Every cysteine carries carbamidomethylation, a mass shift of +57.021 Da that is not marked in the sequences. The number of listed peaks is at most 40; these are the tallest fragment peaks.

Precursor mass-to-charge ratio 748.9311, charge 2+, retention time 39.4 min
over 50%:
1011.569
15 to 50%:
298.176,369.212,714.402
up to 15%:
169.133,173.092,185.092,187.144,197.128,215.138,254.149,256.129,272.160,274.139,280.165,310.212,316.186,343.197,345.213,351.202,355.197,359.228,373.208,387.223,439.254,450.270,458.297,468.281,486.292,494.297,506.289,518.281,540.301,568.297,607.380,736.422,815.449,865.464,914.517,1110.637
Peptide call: LTTAVPVTPVIEEK
Probability correct: 99%
Also possible: none close
Share of listed intensity explained: 86% | Backbone bonds with an ion: 8 of 13 | Taxon: Prevotella intermedia | Observed mass: 1495.848 Da | Order not shown by the fragments: L1-T2, P9-V10, I11-K14
Labelled peaks: 173.092 -> int. TA; 187.144 -> a2; 197.128 -> b2-H2O; 215.138 -> b2; 254.149 -> int. TAV-H2O; 256.129 -> int. TTA-H2O; 272.160 -> int. TAV; 274.139 -> int. TTA; 298.176 -> b3-H2O; 310.212 -> int. PVI; 316.186 -> b3; 359.228 -> a4; 369.212 -> b4-H2O; 373.208 -> int. TTAV; 387.223 -> b4; 439.254 -> int. PVIE; 458.297 -> a5; 468.281 -> b5-H2O; 486.292 -> b5; 494.297 -> int. PVTPV; 506.289 -> y9 2+; 518.281 -> y4; 568.297 -> int. PVIEE; 607.380 -> int. PVTPVI; 714.402 -> y6; 815.449 -> y7; 914.517 -> y8; 1011.569 -> y9; 1110.637 -> y10

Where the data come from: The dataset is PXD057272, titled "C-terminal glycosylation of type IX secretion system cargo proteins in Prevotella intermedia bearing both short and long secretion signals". Origin (species): Prevotella intermedia ATCC 25611 = DSM 20706. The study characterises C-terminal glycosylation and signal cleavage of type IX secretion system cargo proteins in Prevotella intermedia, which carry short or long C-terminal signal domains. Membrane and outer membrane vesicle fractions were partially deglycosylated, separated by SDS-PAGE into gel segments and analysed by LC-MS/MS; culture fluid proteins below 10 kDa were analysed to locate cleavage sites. The digest was prepared with trypsin. Instrument: Orbitrap Fusion Lumos.